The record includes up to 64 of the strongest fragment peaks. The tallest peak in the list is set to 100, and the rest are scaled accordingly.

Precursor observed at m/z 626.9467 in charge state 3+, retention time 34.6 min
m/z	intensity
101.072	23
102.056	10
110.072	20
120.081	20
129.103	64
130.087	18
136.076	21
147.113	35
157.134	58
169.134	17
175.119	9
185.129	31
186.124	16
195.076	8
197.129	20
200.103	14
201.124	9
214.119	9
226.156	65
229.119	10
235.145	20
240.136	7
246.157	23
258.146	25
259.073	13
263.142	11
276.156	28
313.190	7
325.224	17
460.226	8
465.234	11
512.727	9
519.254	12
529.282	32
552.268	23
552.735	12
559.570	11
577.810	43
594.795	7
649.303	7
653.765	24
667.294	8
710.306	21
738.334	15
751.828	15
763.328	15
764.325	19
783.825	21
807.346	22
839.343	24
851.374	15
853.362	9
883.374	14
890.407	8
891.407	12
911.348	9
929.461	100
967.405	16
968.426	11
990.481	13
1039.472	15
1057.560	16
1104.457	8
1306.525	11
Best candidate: LAQM[Oxidation]ISDHNDADFEEK (prob. 0.99)
Modified residues: oxidation on M4; Chemical formula: C78H119N21O31S; Monoisotopic mass: 1877.8102 Da; Precursor mass error: +4.3 ppm; Species: Homo sapiens; Precursor neutral mass: 1877.818 Da; Residues whose order the peaks leave open: S6-D7, F13-E14
What each peak is:
101.07,Imm-Q
102.06,Imm-E
110.07,Imm-H
120.08,Imm-F
129.10,y1-H2O
130.09,y1-NH3
147.11,y1
157.13,a2
185.13,b2
258.15,y2-H2O
276.16,y2
313.19,b3
460.23,b4
552.27,y4
552.74,y9(2+)
653.77,y11(2+)
667.29,y5
710.31,y12(2+)
738.33,y6
751.83,y13-CH4SO(2+)
783.83,y13(2+)
839.34,y14-NH3(2+)
851.37,y15-CH4SO(2+)
853.36,y7
883.37,y15(2+)
967.41,y8
1104.46,y9
1306.53,y11

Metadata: Sample origin: Homo sapiens. Experimental condition: strain: U-2 OS; material: cells. Proteins were digested with trypsin. Setup: Q Exactive HF, HCD.